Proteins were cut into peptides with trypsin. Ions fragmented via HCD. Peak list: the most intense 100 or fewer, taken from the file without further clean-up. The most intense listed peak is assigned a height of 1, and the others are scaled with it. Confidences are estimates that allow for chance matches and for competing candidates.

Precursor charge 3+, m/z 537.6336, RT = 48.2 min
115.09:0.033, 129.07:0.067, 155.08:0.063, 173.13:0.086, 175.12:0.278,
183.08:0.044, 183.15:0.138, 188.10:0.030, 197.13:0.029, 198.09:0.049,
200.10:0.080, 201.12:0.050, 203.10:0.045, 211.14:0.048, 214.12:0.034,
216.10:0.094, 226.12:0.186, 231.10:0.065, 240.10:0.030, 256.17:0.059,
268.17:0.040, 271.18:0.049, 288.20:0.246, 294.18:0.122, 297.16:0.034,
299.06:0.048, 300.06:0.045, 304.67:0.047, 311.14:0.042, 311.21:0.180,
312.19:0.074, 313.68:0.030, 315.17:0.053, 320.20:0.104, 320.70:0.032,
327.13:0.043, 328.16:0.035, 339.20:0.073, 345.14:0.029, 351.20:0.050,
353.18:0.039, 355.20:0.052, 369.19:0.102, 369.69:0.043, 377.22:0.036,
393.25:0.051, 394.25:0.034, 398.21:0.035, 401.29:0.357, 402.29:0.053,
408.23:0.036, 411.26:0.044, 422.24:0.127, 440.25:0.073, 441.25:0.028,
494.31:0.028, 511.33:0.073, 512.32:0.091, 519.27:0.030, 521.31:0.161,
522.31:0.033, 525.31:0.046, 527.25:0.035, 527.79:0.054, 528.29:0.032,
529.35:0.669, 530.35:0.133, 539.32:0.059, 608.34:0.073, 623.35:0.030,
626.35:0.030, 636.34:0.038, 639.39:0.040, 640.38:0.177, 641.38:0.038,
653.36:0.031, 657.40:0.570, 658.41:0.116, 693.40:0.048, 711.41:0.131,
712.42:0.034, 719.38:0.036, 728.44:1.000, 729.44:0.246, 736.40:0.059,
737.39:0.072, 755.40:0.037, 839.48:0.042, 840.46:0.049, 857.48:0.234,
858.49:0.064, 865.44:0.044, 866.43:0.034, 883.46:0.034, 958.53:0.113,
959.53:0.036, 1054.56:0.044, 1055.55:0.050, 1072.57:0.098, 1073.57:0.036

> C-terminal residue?
Arginine, i.e. R.

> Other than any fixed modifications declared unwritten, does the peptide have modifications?
No, none.

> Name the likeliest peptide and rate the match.
- AGPLTVNTEAQQLLR | very strong

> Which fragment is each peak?
129.07 [b(2)+], 155.08 [int. GP], 173.13 [int. TV-CO], 175.12 [y(1)+], 183.15 [int. PL-CO], 188.10 [int. NT-CO], 198.09 [int. NT-H2O], 200.10 [int. AQ], 201.12 [int. TV], 203.10 [int. TE-CO], 211.14 [int. PL], 214.12 [int. VN], 216.10 [int. NT], 226.12 [b(3)+], 231.10 [int. TE], 268.17 [int. GPL], 271.18 [y(2)-NH3+], 288.20 [y(2)+], 294.18 [int. PLT-H2O], 297.16 [int. TVN-H2O], 311.21 [a(4)+], 312.19 [int. PLT], 315.17 [int. TVN], 327.13 [int. NTE-H2O], 328.16 [int. AQQ], 339.20 [b(4)+], 345.14 [int. NTE], 401.29 [y(3)+], 402.29 [y(3)+ isotope], 411.26 [int. PLTV], 422.24 [b(5)-H2O+], 440.25 [b(5)+], 441.25 [int. AQQL], 511.33 [y(4)-H2O+], 512.32 [y(4)-NH3+], 521.31 [b(6)-H2O+], 522.31 [b(6)-H2O+ isotope], 525.31 [int. PLTVN], 527.79 [y(9)-H2O++], 529.35 [y(4)+], 530.35 [y(4)+ isotope], 539.32 [b(6)+], 626.35 [int. PLTVNT], 636.34 [b(7)-NH3+], 640.38 [y(5)-NH3+], 641.38 [y(5)-NH3+ isotope], 653.36 [b(7)+], 657.40 [y(5)+], 658.41 [y(5)+ isotope], 711.41 [y(6)-NH3+], 712.42 [y(6)-NH3+ isotope], 728.44 [y(6)+], 729.44 [y(6)+ isotope], 736.40 [b(8)-H2O+], 737.39 [b(8)-NH3+], 839.48 [y(7)-H2O+], 840.46 [y(7)-NH3+], 857.48 [y(7)+], 858.49 [y(7)+ isotope], 865.44 [b(9)-H2O+], 866.43 [b(9)-NH3+], 883.46 [b(9)+], 958.53 [y(8)+], 959.53 [y(8)+ isotope], 1054.56 [y(9)-H2O+], 1055.55 [y(9)-NH3+], 1072.57 [y(9)+], 1073.57 [y(9)+ isotope]